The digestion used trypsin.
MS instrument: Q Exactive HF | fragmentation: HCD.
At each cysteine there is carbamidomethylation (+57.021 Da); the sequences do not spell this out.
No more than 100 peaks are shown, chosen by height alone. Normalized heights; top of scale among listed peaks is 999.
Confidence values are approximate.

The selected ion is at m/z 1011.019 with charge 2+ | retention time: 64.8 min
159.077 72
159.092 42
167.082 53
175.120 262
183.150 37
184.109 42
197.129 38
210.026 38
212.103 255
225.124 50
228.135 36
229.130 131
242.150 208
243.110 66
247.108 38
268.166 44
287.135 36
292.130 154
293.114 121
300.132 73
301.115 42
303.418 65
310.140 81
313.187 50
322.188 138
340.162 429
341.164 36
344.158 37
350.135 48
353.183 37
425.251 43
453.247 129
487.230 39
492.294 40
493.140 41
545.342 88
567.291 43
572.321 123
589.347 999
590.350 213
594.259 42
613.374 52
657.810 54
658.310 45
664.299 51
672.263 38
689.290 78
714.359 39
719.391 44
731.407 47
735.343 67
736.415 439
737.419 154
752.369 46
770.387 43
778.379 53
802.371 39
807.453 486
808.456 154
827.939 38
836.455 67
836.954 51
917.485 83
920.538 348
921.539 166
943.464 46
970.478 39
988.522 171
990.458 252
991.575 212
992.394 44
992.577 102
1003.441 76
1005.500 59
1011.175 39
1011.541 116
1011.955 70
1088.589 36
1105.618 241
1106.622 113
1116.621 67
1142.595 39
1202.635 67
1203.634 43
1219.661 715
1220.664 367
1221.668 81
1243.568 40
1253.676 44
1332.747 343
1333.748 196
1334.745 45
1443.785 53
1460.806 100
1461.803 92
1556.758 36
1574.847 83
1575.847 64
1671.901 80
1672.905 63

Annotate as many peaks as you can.
ion	m/z
y1	175.120
PN-CO internal	184.109
PN internal	212.103
IN internal	228.135
QI internal	242.150
NQ internal	243.110
PGI internal	268.166
NNA internal	300.132
y2	322.188
PNQ internal	340.162
PNQ internal iso1	341.164
b3	350.135
PNQI internal	453.247
FPNQ internal	487.230
y4	492.294
PNQIN internal	567.291
y5-NH3	572.321
y5	589.347
y5 iso1	590.350
b6-NH3	672.263
b6	689.290
y6-NH3	719.391
y6	736.415
y6 iso1	737.419
b7	802.371
y7	807.453
y7 iso1	808.456
y15-NH3++	827.939
y15++	836.455
y15++ iso1	836.954
y8	920.538
y8 iso1	921.539
y9	991.575
y9 iso1	992.577
y10-NH3	1088.589
y10	1105.618
y10 iso1	1106.622
y11-NH3	1202.635
y11-NH3 iso1	1203.634
y11	1219.661
y11 iso1	1220.664
y11 iso2	1221.668
y12	1332.747
y12 iso1	1333.748
y12 iso2	1334.745
y13-NH3	1443.785
y13	1460.806
y13 iso1	1461.803
y14	1574.847
y14 iso1	1575.847
y15	1671.901
y15 iso1	1672.905

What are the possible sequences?
SDFPNQINNALAFPGIFR (near certain, 99%)

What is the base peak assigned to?
The identity of the m/z 589.347 peak is y5: the last 5 residues (PGIFR), charge 1+.